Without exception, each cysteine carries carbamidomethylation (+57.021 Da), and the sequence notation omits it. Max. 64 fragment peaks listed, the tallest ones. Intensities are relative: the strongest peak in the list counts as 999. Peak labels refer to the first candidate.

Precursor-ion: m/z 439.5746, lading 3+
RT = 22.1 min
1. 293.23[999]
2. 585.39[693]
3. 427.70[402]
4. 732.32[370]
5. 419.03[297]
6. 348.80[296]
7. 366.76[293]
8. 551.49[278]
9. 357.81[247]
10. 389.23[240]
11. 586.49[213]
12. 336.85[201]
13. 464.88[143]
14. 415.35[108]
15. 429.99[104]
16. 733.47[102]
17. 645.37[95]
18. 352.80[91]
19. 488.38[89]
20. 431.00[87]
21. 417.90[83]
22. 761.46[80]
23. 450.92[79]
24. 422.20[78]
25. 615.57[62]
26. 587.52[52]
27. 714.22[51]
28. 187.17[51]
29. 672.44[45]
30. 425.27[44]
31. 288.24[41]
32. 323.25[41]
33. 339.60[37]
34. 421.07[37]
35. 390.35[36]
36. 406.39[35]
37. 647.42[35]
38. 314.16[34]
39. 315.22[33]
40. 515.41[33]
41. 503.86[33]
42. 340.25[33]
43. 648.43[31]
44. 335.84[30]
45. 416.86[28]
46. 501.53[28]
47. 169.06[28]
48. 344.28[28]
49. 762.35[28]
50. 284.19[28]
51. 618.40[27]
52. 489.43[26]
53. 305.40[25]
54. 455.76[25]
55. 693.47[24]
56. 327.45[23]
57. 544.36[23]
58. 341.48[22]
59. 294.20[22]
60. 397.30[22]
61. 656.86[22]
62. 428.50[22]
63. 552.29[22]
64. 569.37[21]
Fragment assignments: {"y2": 288.24, "y5^2": 293.23, "b6^2": 323.25, "y6^2": 336.85, "b7-H2O^2": 357.81, "b7^2": 366.76, "y3": 389.23, "y3 13C": 390.35, "b8^2": 415.35, "b9^2": 464.88, "y4": 488.38, "y4 13C": 489.43, "b5": 544.36, "y5": 585.39, "y5 13C": 586.49, "b6": 645.37, "y6": 672.44, "b7": 732.32, "b7 13C": 733.47}
Interpretation: SGGRWTSPVTIR
Confidence: 0.99
Modifications: none | Elemental formula: C57H93N19O17 | Monoisotopic mass: 1315.6997 Da | Intensity explained: 58% | Bonds covered: 6 of 11 | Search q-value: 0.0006 | Taxon: Bacillus subtilis | Neutral mass: 1315.702 Da | Order not shown by the fragments: S1-W5, I11-R12

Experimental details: The sample comes from Bacillus subtilis subsp. subtilis str. 168. Sample details: strain: 168 trp+; material: cells (intracellular proteins); extract: Lys-C digest; method: LTQ Orbitrap Elite, CID. Fragmentation | CID. Fragment masses are of low resolution, good to about 0.5 m/z.